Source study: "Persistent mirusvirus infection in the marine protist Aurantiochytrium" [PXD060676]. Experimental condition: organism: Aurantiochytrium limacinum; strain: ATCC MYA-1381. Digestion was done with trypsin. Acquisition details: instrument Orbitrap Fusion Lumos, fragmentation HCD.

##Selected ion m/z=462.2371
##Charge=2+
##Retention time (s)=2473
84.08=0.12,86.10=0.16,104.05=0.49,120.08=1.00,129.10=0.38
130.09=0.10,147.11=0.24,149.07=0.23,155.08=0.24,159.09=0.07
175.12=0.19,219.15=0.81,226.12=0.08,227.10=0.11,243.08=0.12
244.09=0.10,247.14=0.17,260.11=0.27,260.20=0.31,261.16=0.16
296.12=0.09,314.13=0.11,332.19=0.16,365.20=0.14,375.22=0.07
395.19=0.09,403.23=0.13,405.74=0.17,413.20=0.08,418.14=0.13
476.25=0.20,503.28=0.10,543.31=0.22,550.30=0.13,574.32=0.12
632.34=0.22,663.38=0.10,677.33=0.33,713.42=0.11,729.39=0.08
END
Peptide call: VFCAGADLK
Certainty: 99%
Calculated mass: 922.4582 Da; Precursor mass error: +1.5 ppm; Bond coverage: 6 of 8
Peak identities:
| m/z | ion |
|---|---|
| 84.08 | immonium K-NH3 |
| 86.10 | immonium L/I |
| 120.08 | immonium F |
| 129.10 | y_1-H2O |
| 130.09 | y_1-NH3 |
| 147.11 | y_1 |
| 219.15 | a_2 |
| 244.09 | int. GAD |
| 247.14 | b_2 |
| 260.20 | y_2 |
| 375.22 | y_3 |
| 503.28 | y_5 |
| 574.32 | y_6 |
| 677.33 | y_7 |